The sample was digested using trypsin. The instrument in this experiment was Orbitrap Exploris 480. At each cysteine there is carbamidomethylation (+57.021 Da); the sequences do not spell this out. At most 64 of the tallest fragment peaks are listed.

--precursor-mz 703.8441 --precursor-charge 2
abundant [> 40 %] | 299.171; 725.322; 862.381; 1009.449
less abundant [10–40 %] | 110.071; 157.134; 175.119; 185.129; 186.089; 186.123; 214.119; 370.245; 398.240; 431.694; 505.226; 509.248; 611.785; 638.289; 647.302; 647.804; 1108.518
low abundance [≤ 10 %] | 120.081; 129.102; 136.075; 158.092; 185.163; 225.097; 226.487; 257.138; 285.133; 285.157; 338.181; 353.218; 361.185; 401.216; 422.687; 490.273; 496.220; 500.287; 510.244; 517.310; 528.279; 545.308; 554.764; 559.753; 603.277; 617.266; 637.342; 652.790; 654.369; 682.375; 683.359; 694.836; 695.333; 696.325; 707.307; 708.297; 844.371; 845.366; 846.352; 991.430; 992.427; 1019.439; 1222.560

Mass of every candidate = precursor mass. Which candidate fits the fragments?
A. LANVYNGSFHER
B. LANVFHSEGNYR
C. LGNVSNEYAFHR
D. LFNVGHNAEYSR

(B)
Matched b and y fragment ions: 11 for A, 18 for B, 3 for C and 2 for D.

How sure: 99%
Identified fragments: 110.07 (Imm-H), 120.08 (Imm-F), 136.08 (Imm-Y), 157.13 (a2), 158.09 (y1-NH3), 175.12 (y1), 185.13 (b2), 186.09 (internal AN), 186.12 (internal NV-CO), 214.12 (internal NV), 225.10 (internal HS), 257.14 (internal FH-CO), 285.13 (internal FH), 285.16 (internal ANV), 299.17 (b3), 338.18 (y2), 361.19 (internal NVF), 370.25 (a4), 398.24 (b4), 422.69 (y7-H2O++), 431.69 (y7++), 496.22 (y8-H2O++), 505.23 (y8++), 509.25 (y4), 517.31 (a5), 528.28 (b5-NH3), 545.31 (b5), 554.76 (y9++), 611.79 (y10++), 638.29 (y5), 647.30 (y11++), 647.80 (y11++ isotope), 694.84 (precursor-H2O++), 695.33 (precursor-NH3++), 707.31 (y6-H2O), 708.30 (y6-NH3), 725.32 (y6), 844.37 (y7-H2O), 862.38 (y7), 991.43 (y8-H2O), 992.43 (y8-NH3), 1009.45 (y8), 1108.52 (y9), 1222.56 (y10)